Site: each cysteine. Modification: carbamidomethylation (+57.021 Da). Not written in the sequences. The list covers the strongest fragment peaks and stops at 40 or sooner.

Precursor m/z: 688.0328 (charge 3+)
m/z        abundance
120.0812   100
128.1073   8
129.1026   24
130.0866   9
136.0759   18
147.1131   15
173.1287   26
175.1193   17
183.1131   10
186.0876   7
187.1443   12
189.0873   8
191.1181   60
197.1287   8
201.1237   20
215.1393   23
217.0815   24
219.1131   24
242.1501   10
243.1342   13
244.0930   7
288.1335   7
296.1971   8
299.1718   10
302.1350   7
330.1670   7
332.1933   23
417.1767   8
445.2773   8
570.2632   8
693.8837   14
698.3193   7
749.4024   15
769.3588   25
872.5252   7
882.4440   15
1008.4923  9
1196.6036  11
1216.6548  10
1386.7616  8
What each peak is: 147.1131: y1+; 332.1933: y3+; 445.2773: y4+; 872.5252: y8+; 1216.6548: y11+; 1386.7616: y13+; 693.8837: y13++; 219.1131: b2+; 129.1026: y1-H2O+; 130.0866: y1-NH3+; 749.4024: y14-NH3++; 288.1335: b3-H2O+; 417.1767: b4-H2O+; 191.1181: a2+; 186.0876: QG internal; 187.1443: LT-CO internal; 189.0873: SE-CO internal; 197.1287: LT-H2O internal; 215.1393: LT internal; 217.0815: SE internal; 242.1501: IQ internal; 243.1342: EI internal; 244.0930: DQ internal; 299.1718: IQG internal; 330.1670: SEI internal; 120.0812: Imm-F
Best candidate: AFSEIQGLTDQADKLIGQK [0.90]
PTMs: none
Elemental formula: C90H148N24O31
Intensity explained: 71%
Bond coverage: 7 of 18
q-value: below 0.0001
Protein: MAX gene-associated protein (MGA, Q8IWI9)
Location: 2467-2485
Species: Homo sapiens
Precursor neutral mass: 2061.077 Da
Apparently also in the isolation window: VTLENFYSNLIAQHEER, charge 3, m/z 688.35; its peaks: 175.1193: y1+; 201.1237: b2+; 570.2632: y4+; 698.3193: y5+; 769.3588: y6+; 882.4440: y7+; 1196.6036: y10+

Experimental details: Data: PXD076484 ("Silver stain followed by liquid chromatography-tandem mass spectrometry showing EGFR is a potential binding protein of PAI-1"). The sample was sourced from Homo sapiens. Sample details: strain: Panc-1; material: pancreatic ductal adenocarcinoma cells; treatment: pull-down with bait Flag-PAI-1; extract: anti-Flag immunoprecipitate. Digestion: trypsin. MS2 spectra: HCD, acquired on Q Exactive Plus.